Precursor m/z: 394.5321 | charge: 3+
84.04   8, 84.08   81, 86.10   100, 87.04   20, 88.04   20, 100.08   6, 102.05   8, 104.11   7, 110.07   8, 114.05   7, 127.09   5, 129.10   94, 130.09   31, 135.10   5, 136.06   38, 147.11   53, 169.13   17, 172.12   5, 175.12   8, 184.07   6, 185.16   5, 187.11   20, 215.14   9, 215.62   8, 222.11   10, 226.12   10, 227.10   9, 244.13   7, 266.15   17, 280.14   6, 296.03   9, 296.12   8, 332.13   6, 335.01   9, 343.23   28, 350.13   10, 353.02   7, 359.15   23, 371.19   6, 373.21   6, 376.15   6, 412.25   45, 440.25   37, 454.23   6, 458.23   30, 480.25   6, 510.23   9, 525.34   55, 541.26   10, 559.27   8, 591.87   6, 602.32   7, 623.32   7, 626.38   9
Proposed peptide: DKDVTLS(+79.97)PVK (high, 99%)
Mods: phosphorylation on S7 | Intensity explained: 67% | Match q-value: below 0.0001 | Measured neutral mass: 1180.574 Da
Peak identities: imm(K-NH3) = 84.08 | imm(L/I) = 86.10 | a1 = 88.04 | b2-NH3++ = 114.05 | y1-H2O = 129.10 | y1-NH3 = 130.09 | y1 = 147.11 | y3++ = 172.12 | int. TL = 215.14 | b2-H2O = 226.12 | b2-NH3 = 227.10 | b2 = 244.13 | b5++ = 280.14 | y3 = 343.23 | b3 = 359.15 | b7-H3PO4++ = 371.19 | y4-H3PO4 = 412.25 | b4 = 458.23 | y4 = 510.23 | y5-H3PO4 = 525.34 | b5-H2O = 541.26 | b5 = 559.27 | y5 = 623.32 | y6-H3PO4 = 626.38

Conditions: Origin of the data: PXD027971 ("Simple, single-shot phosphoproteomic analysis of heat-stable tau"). Organisms in this study: Macaca mulatta and Rattus norvegicus. Conditions of this sample: material: dorsolateral prefrontal cortex; time: 15.5 years of age; age group: young; extract: heat-stable fraction, TiO2 phosphopeptide enrichment. Peptides were generated by digestion with trypsin. The mass spectrometer was Q Exactive.